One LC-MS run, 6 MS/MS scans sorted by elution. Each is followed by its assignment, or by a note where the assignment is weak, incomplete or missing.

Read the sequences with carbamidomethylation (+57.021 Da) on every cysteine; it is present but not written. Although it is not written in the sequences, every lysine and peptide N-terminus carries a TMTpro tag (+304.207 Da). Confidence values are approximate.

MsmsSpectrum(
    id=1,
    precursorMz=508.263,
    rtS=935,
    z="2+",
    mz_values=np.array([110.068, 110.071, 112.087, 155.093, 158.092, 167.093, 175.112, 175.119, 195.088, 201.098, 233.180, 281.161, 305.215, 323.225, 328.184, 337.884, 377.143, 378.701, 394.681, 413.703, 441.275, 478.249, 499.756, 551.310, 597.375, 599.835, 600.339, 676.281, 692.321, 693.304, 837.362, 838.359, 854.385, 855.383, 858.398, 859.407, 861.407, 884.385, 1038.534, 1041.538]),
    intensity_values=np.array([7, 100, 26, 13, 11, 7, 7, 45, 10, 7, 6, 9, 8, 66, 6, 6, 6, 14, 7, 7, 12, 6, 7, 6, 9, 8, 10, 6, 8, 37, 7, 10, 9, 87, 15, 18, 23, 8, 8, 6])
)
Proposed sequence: no peptide assigned

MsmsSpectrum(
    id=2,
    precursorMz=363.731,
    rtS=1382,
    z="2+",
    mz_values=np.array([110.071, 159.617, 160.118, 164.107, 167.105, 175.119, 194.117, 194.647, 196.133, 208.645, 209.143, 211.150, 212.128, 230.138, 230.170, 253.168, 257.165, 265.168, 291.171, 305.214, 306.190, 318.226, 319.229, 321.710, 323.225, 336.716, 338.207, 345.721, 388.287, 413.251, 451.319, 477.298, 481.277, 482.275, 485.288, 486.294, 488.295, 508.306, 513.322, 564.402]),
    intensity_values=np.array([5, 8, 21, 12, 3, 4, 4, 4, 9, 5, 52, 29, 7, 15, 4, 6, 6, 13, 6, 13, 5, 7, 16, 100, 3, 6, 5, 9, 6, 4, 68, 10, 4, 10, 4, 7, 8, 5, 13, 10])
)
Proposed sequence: unidentified

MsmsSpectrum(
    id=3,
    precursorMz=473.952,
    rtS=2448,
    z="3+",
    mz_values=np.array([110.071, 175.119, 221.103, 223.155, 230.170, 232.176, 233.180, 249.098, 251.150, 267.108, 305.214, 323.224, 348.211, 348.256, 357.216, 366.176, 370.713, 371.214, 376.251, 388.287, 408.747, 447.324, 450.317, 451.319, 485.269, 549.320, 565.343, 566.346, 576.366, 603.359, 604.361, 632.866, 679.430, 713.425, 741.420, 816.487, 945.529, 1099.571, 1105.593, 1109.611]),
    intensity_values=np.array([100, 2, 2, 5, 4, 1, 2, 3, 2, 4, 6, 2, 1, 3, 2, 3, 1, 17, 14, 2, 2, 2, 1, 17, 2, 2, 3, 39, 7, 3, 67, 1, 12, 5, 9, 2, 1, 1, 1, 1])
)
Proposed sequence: FAAFIDK, probability 0.35
Fragment annotation: 451.319 = y1, 566.346 = y2, 679.430 = y3, 741.420 = b4, 549.320 = y2-NH3, 305.214 = intact tag

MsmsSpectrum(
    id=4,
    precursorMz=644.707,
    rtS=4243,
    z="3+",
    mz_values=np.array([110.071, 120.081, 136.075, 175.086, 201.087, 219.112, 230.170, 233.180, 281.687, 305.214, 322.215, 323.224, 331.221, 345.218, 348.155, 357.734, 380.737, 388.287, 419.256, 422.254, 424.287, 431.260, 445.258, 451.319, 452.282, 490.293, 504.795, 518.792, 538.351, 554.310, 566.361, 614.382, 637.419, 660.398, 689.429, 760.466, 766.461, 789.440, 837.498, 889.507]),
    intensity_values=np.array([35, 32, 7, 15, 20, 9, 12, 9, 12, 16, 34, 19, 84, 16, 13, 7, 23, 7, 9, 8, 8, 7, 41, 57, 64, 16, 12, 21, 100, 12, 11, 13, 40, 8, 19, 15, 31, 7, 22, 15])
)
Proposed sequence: unidentified

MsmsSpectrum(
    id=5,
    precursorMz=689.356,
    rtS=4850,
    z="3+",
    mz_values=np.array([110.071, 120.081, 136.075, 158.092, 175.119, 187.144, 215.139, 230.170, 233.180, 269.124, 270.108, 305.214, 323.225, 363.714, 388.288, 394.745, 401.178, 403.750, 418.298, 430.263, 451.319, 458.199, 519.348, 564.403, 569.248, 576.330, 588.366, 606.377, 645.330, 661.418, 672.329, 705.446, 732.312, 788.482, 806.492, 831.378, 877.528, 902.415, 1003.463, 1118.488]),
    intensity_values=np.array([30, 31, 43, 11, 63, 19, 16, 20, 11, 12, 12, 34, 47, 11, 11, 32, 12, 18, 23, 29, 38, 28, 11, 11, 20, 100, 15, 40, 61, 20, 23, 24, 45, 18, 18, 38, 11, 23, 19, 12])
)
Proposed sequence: unknown

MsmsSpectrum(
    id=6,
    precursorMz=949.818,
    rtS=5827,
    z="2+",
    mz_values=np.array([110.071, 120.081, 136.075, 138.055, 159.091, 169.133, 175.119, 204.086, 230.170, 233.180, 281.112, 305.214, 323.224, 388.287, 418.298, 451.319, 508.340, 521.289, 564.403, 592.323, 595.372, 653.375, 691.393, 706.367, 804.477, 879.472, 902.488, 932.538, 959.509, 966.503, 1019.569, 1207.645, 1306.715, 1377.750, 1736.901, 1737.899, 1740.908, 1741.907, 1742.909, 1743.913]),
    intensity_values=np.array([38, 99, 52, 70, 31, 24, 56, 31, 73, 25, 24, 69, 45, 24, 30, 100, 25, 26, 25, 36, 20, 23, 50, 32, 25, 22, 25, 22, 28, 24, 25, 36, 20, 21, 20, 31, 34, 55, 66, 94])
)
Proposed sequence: not identified

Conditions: Biological source: Homo sapiens. Digestion enzyme: trypsin. MS/MS on Orbitrap Exploris 480, fragmentation by HCD.